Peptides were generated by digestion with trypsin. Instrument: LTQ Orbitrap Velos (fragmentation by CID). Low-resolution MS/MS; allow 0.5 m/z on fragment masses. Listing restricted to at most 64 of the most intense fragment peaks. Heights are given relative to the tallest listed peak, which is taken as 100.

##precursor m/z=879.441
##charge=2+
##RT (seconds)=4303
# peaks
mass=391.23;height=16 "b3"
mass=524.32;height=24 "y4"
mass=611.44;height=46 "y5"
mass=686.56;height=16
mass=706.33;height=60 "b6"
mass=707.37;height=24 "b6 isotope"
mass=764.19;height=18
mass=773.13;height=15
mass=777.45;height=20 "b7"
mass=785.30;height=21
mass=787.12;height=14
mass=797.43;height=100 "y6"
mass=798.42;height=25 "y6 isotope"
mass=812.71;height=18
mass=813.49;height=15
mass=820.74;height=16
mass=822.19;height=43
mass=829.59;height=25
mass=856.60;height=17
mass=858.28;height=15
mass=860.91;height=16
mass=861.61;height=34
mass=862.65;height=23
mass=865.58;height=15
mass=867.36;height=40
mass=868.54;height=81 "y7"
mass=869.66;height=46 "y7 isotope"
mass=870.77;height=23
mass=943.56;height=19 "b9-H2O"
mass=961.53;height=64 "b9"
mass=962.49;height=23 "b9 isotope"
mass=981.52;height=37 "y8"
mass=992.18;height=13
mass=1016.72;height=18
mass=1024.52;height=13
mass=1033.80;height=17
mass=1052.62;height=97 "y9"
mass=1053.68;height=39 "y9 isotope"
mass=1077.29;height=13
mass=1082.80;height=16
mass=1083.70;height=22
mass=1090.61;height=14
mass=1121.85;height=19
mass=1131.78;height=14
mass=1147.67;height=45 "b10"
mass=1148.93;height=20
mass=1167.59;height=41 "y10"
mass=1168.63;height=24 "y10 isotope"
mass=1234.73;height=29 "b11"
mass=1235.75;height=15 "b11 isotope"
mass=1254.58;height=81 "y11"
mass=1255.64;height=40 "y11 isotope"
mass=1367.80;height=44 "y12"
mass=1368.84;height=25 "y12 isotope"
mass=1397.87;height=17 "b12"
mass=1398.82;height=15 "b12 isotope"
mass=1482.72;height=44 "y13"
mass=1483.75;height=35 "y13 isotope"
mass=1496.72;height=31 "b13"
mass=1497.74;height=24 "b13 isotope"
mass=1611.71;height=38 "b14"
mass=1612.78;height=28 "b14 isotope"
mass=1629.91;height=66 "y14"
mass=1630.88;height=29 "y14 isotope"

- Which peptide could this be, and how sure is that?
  {"KFDLSDALAWSYVDK": "very strong"}

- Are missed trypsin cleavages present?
  1 in total, after K1.

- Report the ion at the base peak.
  m/z 797.43 corresponds to y6, i.e. the last 6 residues (WSYVDK), charge 1+.